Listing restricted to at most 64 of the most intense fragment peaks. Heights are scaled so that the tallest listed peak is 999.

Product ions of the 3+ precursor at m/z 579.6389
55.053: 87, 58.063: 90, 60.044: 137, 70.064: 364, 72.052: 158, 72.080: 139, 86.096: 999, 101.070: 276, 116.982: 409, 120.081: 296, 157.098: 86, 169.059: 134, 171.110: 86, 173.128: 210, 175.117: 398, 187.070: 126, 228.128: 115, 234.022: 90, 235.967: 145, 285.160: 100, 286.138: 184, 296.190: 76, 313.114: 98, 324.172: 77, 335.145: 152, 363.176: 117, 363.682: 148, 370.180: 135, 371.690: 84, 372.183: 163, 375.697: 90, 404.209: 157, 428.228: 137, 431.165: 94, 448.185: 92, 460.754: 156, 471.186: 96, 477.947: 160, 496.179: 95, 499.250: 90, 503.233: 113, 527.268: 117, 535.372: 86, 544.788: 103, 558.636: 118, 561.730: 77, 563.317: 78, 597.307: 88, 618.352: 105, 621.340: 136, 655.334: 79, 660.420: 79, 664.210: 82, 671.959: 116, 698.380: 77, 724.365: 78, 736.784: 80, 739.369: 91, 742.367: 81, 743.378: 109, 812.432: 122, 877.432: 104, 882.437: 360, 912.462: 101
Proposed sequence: IQEGVQSLGGFGEIFR [fairly confident]
PTMs: none | Calculated monoisotopic mass: 1735.8893 Da | Error: +3.2 ppm | Intensity explained: 39% | Precursor neutral mass: 1735.895 Da
Fragment annotation: 175.117 -> y1+, 882.437 -> y8+, 499.250 -> y14+++, 655.334 -> b6+, 742.367 -> b7+, 912.462 -> b9+, 375.697 -> y6-H2O++, 404.209 -> y7-H2O++, 739.369 -> y14-H2O++, 286.138 -> int. EGV, 372.183 -> int. GVQS, 60.044 -> imm. S, 72.080 -> imm. V, 86.096 -> imm. L/I, 101.070 -> imm. Q, 120.081 -> imm. F

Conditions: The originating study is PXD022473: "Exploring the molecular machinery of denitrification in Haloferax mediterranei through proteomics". Taxon: Haloferax mediterranei ATCC 33500. Conditions of this sample: strain: R-4 (ATCC 33500); material: membrane fraction (detergent micelles); genotype: wild type; treatment: anaerobic with 50 mM nitrate (denitrifying); time: 6 days anaerobic incubation; medium: 20% salt water with 0.5% yeast extract; extract: Triton X-100 solubilised membrane proteins; method: reversed-phase peptide LC, positive ESI QTOF, Auto MS/MS. The protease here was trypsin. The data were collected using CID fragmentation.